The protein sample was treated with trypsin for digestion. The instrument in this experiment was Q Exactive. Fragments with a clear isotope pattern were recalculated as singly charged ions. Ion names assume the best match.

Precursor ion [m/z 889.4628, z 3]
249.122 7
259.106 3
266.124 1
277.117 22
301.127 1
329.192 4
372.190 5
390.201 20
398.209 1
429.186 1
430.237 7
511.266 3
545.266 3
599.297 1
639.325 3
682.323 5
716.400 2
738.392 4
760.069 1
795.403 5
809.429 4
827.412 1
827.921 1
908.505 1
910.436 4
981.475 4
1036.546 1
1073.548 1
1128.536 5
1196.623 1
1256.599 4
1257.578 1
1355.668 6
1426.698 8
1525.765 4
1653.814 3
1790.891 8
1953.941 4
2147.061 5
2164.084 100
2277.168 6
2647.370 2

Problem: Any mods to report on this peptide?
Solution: No.

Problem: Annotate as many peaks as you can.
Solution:
y(3) +PGR 329.19
y(4) +T 430.24
y(5) +D 545.27
y(6) +H 682.32
y(7) +L 795.40
y(7)^2+ 398.21
y(8) +D 910.44
y(9) +A 981.48
y(10) +F 1128.54
y(11) +Q 1256.60
y(12) +V 1355.67
y(13) +A 1426.70
y(14) +V 1525.77
y(15) +Q 1653.81
y(15)^2+ 827.41
y(16) +H 1790.89
y(17) +Y 1953.94
y(19) +PI 2164.08
y(20) +I 2277.17
b(2) +EF 277.12
b(3) +L 390.20
y(19)-NH3 2147.06
y(19)-H2O^2+ 1073.55
b(2)-H2O 259.11
b(3)-H2O 372.19
a(2) 249.12
int HQ 266.12
int YH 301.13
int YHQ 429.19
int PIYH 511.27
int PIYHQ 639.33
int PIYHQV 738.39
y(15)^2+ iso1 827.92

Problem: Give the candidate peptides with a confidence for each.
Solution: EFLIPIYHQVAVQFADLHDTPGR (confident, 99%)